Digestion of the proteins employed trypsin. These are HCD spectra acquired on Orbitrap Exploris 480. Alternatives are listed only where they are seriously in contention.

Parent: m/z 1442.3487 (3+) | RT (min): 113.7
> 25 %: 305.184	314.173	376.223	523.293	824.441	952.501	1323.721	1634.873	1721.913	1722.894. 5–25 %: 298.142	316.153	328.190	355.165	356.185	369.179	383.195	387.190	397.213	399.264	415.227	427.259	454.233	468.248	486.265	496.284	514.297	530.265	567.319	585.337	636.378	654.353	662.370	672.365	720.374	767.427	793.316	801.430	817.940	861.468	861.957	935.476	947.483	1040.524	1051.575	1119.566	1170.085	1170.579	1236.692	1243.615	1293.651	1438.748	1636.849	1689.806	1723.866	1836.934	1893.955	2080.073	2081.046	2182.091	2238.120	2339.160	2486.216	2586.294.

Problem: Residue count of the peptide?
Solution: 40 residues long.

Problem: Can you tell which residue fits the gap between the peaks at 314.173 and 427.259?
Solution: gap=113.086; residue=leucine or isoleucine (L/I); residue mass=113.084

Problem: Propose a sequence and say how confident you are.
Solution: VVDLSASFEGSQDQNYVFTGTWGDSPVDSK[Carbamidomethyl]VQGMLFAGTK (prob. 0.90)

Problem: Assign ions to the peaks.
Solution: internal DLS-H2O at 298.14, y3 at 305.18, b3 at 314.17, internal DLS at 316.15, internal VDL at 328.19, y4 at 376.22, internal DLSA at 387.19, a4 at 399.26, b4 at 427.26, b5-H2O at 496.28, b5 at 514.30, y5 at 523.29, b6-H2O at 567.32, b6 at 585.34, y6 at 636.38, b7-H2O at 654.35, y12++ at 662.37, b7 at 672.37, y7 at 767.43, b8-H2O at 801.43, y15++ at 817.94, y8 at 824.44, y9-NH3 at 935.48, y18++ at 947.48, y9 at 952.50, y19++ at 1040.52, y10 at 1051.58, y21++ at 1119.57, y22++ at 1170.09, y22++ isotope at 1170.58, y11 at 1236.69, y23++ at 1243.62, y12 at 1323.72, y13 at 1438.75, y15 at 1634.87, y16 at 1721.91, y17 at 1836.93, y18 at 1893.96, y21 at 2238.12, y22 at 2339.16, y23 at 2486.22

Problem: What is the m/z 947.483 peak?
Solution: The m/z 947.483 peak is y18++, meaning the last 18 residues (GDSPVDSKVQGMLFAGTK), charge 2+.

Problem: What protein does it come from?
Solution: Vitellogenin (A0A8R2M827), residues 1202 to 1241.

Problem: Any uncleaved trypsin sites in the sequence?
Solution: Count: 0.

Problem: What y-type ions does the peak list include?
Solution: y3, y4, y5, y6, y7, y8, y9, y10, y11, y12, y13, y15, y16, y17, y18, y19, y21, y22 and y23.